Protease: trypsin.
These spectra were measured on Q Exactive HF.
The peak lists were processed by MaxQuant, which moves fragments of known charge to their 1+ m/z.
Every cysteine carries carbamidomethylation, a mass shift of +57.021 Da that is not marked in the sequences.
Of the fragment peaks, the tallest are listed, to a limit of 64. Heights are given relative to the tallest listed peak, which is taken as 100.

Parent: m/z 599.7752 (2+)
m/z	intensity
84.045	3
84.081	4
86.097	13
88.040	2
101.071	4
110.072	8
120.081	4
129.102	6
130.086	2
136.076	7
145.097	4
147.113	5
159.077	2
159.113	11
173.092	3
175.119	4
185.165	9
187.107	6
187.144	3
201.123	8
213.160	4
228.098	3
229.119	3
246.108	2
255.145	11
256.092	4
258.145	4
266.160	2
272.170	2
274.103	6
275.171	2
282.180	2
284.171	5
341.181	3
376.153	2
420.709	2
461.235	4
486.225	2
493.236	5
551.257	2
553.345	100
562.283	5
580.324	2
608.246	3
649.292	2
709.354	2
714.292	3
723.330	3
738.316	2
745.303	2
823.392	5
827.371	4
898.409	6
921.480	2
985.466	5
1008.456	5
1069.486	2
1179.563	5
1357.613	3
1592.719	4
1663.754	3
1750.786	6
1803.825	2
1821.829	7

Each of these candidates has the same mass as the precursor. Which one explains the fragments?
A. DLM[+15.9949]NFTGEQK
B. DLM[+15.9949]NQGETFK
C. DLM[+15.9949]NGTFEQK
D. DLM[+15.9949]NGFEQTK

A = DLM[+15.9949]NFTGEQK.

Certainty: 0.99
Ion assignments: 84.045 [immonium E-H2O]; 84.081 [immonium K-NH3]; 86.097 [immonium L/I]; 88.040 [a1]; 101.071 [immonium Q]; 120.081 [immonium F]; 129.102 [y1-H2O]; 130.086 [y1-NH3]; 147.113 [y1]; 201.123 [a2]; 229.119 [b2]; 258.145 [y2-NH3]; 275.171 [y2]; 376.153 [b3]; 461.235 [y4]; 562.283 [y5]; 709.354 [y6]; 738.316 [b6]; 823.392 [y7]